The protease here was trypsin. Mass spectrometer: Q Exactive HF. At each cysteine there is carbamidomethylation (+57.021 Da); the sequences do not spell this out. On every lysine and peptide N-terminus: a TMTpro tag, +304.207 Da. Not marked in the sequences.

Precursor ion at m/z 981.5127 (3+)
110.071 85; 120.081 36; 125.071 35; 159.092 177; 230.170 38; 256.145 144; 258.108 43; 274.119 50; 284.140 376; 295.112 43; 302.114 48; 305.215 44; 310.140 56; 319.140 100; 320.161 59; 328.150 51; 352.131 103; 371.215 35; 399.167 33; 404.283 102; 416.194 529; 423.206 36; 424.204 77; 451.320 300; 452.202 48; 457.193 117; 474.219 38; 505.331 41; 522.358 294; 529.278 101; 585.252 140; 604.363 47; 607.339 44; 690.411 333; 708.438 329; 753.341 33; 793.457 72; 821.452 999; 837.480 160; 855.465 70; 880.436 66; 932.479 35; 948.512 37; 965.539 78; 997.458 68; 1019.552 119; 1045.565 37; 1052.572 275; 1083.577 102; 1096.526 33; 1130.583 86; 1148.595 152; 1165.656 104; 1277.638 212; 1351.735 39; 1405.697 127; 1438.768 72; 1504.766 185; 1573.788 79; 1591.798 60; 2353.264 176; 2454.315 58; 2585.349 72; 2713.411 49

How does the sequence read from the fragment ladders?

Precursor at m/z 981.5127 and 3+, hence neutral mass 2941.516 Da.

With water plus a proton (19.018) as the starting point, the y ladder from the C-terminus reads:
y1 451.320: +432.302 = K(+304.21)
y2 522.358: +71.038 = A
y3 708.438: +186.080 = W
y4 837.480: +129.042 = E
y5 965.539: +128.059 = Q
y6 1052.572: +87.033 = S
y7 1165.656: +113.084 = L/I
y8 1351.735: +186.079 = W
y9 1438.768: +87.033 = S
Taking the last y ion from MH+ leaves 1503.76 = an unread stretch

b ions, from the N-terminus, starting at a proton (1.007):
b1 404.283: +403.276 = V with the terminal +304.21
b2 505.331: +101.048 = T
b4 690.411: +185.080 = a gap (could be A + N, or G + Q, in either order)
b5 821.452: +131.041 = M
b7 1019.552: +198.100 = a gap (could be P + T, in either order)
b8 1148.595: +129.043 = E
b9 1277.638: +129.043 = E
b10 1405.697: +128.059 = Q
b11 1504.766: +99.069 = V
b12 1591.798: +87.032 = S

These steps get as far as VT[185.080 Da]M[198.100 Da]EEQVSWLSQEWAK, leaving the gaps open. Mass does not tell L from I, so L stands for either.

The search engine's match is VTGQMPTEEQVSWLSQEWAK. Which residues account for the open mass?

185.080 = GQ (calculated 185.080)
198.100 = PT (calculated 198.100)
The whole peptide comes to 2941.514 Da, against 2941.516 measured.

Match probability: 99%
Assigned peaks: 451.320 (y1); 522.358 (y2); 708.438 (y3); 837.480 (y4); 965.539 (y5); 1052.572 (y6); 1165.656 (y7); 1351.735 (y8); 1438.768 (y9); 404.283 (b1); 505.331 (b2); 690.411 (b4); 821.452 (b5); 1019.552 (b7); 1148.595 (b8); 1277.638 (b9); 1405.697 (b10); 1504.766 (b11); 1591.798 (b12); 948.512 (y5-NH3); 1130.583 (b8-H2O); 1573.788 (b12-H2O); 793.457 (a5); 258.108 (int. EQ); 274.119 (int. SW); 310.140 (int. PTE-H2O); 328.150 (int. PTE); 457.193 (int. PTEE); 585.252 (int. PTEEQ); 159.092 (immonium W); 305.215 (cleaved tag)